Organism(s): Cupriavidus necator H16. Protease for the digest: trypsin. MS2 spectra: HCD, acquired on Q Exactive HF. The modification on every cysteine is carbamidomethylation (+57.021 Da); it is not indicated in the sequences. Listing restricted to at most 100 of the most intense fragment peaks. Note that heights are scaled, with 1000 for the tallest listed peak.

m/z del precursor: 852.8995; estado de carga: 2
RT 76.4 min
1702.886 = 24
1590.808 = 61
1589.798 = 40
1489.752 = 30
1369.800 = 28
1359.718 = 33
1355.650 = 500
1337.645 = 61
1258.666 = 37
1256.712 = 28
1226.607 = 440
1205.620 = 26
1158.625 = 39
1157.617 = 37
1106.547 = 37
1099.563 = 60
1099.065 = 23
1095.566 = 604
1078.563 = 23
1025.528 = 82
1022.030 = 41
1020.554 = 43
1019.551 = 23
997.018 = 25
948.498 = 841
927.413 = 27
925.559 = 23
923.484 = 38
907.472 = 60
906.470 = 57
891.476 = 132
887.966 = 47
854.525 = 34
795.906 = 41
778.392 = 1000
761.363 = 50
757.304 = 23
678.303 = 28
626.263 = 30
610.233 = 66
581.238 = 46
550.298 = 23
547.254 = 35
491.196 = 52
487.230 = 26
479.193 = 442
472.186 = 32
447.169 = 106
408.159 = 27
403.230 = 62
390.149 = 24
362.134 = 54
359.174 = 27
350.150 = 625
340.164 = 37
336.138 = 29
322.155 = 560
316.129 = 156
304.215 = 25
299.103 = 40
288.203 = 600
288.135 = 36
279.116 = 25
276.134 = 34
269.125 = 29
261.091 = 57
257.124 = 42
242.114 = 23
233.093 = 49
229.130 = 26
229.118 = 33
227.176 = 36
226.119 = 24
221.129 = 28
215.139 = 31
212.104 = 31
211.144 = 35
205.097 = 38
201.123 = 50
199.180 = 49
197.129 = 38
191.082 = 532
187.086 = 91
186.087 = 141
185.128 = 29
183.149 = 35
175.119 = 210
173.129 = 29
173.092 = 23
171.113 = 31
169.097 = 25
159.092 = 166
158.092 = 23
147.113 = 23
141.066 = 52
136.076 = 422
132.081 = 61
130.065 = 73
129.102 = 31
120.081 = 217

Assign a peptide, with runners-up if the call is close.
YWEMFGLPMFDLR [firm]

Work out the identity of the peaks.
175.119: y1, 288.203: y2, 403.230: y3, 550.298: y4, 778.392: y6, 891.476: y7, 948.498: y8, 1095.566: y9, 1226.607: y10, 1355.650: y11, 350.150: b2, 479.193: b3, 610.233: b4, 757.304: b5, 927.413: b7, 158.092: y1-NH3, 761.363: y6-NH3, 1337.645: y11-H2O, 322.155: a2, 171.113: int GL, 183.149: int LP-CO, 201.123: int DL-CO, 205.097: int FG, 211.144: int LP, 229.118: int DL, 261.091: int EM, 279.116: int MF, 288.135: int WE-CO, 316.129: int WE, 336.138: int MFG, 390.149: int EMF-H2O, 408.159: int EMF, 447.169: int WEM, 491.196: int PMFD, 120.081: imm(F), 136.076: imm(Y), 159.092: imm(W)